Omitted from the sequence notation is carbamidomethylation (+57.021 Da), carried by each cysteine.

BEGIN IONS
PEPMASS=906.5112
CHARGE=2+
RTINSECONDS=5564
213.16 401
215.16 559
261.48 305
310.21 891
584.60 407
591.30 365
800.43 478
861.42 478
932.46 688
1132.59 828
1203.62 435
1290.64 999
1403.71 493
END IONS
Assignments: 591.30 is y(5), 861.42 is y(8), 932.46 is y(9), 1132.59 is y(10), 1203.62 is y(11), 1290.64 is y(12), 1403.71 is y(13), 800.43 is y(15)^2, 213.16 is b(2), 310.21 is b(3)
Call: LVPVLSAK[+72.0211]AAQASDLEK
Assignment confidence: favoured

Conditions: The sample derives from Homo sapiens. Sample conditions: strain: HepG2; material: cells; health: hepatoblastoma; genotype: SIRT1 knockout; extract: lysine lactylation peptide enrichment (pan anti-Kla). enzyme=trypsin. Recorded with HCD fragmentation (instrument: Q Exactive HF).